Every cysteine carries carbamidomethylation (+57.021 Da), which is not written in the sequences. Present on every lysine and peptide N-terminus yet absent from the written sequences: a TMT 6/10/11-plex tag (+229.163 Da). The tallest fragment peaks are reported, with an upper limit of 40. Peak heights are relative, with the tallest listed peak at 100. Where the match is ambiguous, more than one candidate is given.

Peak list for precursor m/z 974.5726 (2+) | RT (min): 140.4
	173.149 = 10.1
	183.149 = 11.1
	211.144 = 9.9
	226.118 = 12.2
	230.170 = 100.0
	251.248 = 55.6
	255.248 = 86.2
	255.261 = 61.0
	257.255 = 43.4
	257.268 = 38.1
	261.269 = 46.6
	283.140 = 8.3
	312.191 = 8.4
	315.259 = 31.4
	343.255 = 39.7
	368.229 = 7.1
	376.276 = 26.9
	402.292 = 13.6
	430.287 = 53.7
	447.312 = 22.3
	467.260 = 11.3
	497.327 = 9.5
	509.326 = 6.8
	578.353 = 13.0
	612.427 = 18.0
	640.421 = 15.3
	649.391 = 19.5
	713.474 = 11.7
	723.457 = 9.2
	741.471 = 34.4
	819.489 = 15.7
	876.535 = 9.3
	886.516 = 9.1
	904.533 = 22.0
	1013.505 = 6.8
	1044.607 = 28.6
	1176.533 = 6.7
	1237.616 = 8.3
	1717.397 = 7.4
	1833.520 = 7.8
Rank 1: LSPITYPQGLAMAK
Confidence: 99%
Formula: C84[13C]8H152N18[15N]2O23S; Calculated monoisotopic mass: 1947.1269 Da; Precursor error: +1.9 ppm; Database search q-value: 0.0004; Order not shown by the fragments: P3-I4, P7-Q8, G9-L10
Ion assignments: 230.170 tag ion | 430.287 b2 | 343.255 b1 | 741.471 b5 | 315.259 a1 | 1044.607 y8 | 376.276 y1 | 447.312 y2 | 904.533 b6 | 649.391 y4 | 612.427 a4 | 819.489 y6 | 640.421 b4 | 402.292 a2 | 578.353 y3 | 713.474 a5 | 467.260 internal-PQGLA | 876.535 a6 | 723.457 b5-H2O | 886.516 b6-H2O | 312.191 internal-PIT | 283.140 internal-PQG | 509.326 b3-H2O

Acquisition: The sample originates from Cyprinodon variegatus. Recorded for this sample: run type: fraction series; material: liver; sex: male; TMT mix: 5 ethinyl estradiol 100 ng/L pools and 5 solvent control (DMSO) pools; time: 7 days exposure. The enzyme used for digestion was trypsin. The measurements were made on LTQ Orbitrap Elite.